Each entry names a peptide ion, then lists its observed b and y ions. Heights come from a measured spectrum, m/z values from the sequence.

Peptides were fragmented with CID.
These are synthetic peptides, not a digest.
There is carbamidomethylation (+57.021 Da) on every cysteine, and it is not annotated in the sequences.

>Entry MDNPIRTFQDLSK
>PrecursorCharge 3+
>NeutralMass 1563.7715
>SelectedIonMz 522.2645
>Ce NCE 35
174.118 [1] y3(2+)
247.075 [12] b2
347.229 [4] y3
361.118 [6] b3
364.181 [2] b6(2+)
414.705 [2] b7(2+)
458.170 [1] b4
462.256 [2] y4
488.239 [3] b8(2+)
497.769 [4] y8(2+)
554.311 [3] y9(2+)
590.314 [6] y5
602.838 [40] y10(2+)
609.782 [3] b10(2+)
659.859 [100] y11(2+)
709.840 [3] b12(2+)
717.373 [98] y12(2+)
727.356 [1] b6
838.430 [2] y7

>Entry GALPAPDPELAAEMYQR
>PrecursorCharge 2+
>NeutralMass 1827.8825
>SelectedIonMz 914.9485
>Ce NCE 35
410.240 [5] b5
466.241 [3] y3
597.281 [4] y4
604.292 [5] y10(2+)
622.320 [1] b7
710.332 [17] y12(2+)
726.324 [4] y5
745.851 [1] y13(2+)
794.377 [100] y14(2+)
797.361 [5] y6
850.919 [24] y15(2+)
868.398 [7] y7
961.499 [3] b10
981.482 [3] y8
1032.536 [3] b11
1103.573 [1] b12
1207.578 [22] y10
1232.616 [1] b13
1363.656 [1] b14
1419.657 [25] y12
1490.694 [1] y13
1587.747 [5] y14

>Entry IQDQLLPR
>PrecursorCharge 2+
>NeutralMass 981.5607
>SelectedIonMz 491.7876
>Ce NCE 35
175.119 [13] y1
242.150 [29] b2
272.172 [71] y2
357.177 [11] b3
385.256 [29] y3
435.246 [17] y7(2+)
485.235 [3] b4
498.340 [11] y4
598.320 [26] b5
626.398 [13] y5
711.404 [28] b6
741.425 [100] y6
808.456 [11] b7
869.484 [4] y7

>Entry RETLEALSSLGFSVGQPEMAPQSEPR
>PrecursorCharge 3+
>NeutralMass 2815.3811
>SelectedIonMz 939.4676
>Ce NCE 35
272.172 [4] y2
357.182 [4] y6(2+)
401.214 [3] y3
407.227 [1] b7(2+)
450.743 [2] b8(2+)
488.246 [5] y4
494.259 [1] b9(2+)
500.283 [5] b4
522.743 [2] y9(2+)
550.801 [3] b10(2+)
571.269 [38] y10(2+)
579.312 [5] b11(2+)
616.305 [3] y5
629.325 [8] b5
635.298 [7] y11(2+)
652.846 [5] b12(2+)
663.809 [16] y12(2+)
696.362 [11] b13(2+)
700.362 [6] b6
713.358 [69] y6
756.859 [7] y14(2+)
774.407 [10] b15(2+)
784.395 [29] y7
813.446 [15] b7
830.393 [11] y15(2+)
838.436 [60] b16(2+)
858.904 [16] y16(2+)
886.963 [10] b17(2+)
900.479 [11] b8
915.435 [28] y8
951.484 [4] b18(2+)
987.511 [6] b9
1002.478 [8] y19(2+)
1017.004 [20] b19(2+)
1044.478 [14] y9
1052.523 [43] b20(2+)
1059.020 [7] y20(2+)
1094.539 [3] y21(2+)
1100.595 [26] b10
1141.531 [100] y10
1157.616 [35] b11
1159.060 [12] y22(2+)
1165.078 [7] b22(2+)
1208.594 [6] b23(2+)
1215.602 [3] y23(2+)
1266.126 [8] y24(2+)
1269.589 [8] y11
1273.116 [40] b24(2+)
1304.684 [7] b12
1321.642 [7] b25(2+)
1326.611 [22] y12
1330.647 [9] y25(2+)
1391.717 [5] b13
1425.679 [3] y13
1490.785 [11] b14
1512.711 [4] y14
1547.806 [4] b15
1675.865 [11] b16
1716.801 [2] y16

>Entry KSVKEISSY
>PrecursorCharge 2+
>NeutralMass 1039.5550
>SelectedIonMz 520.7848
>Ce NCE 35
182.081 [40] y1
216.134 [3] b2
269.113 [28] y2
315.203 [7] b3
343.216 [1] b6(2+)
356.145 [13] y3
363.687 [3] y6(2+)
386.732 [3] b7(2+)
430.248 [41] b8(2+)
443.298 [12] b4
469.229 [4] y4
572.340 [4] b5
598.272 [4] y5
685.424 [34] b6
726.367 [16] y6
772.456 [31] b7
825.435 [22] y7
859.488 [69] b8
912.467 [100] y8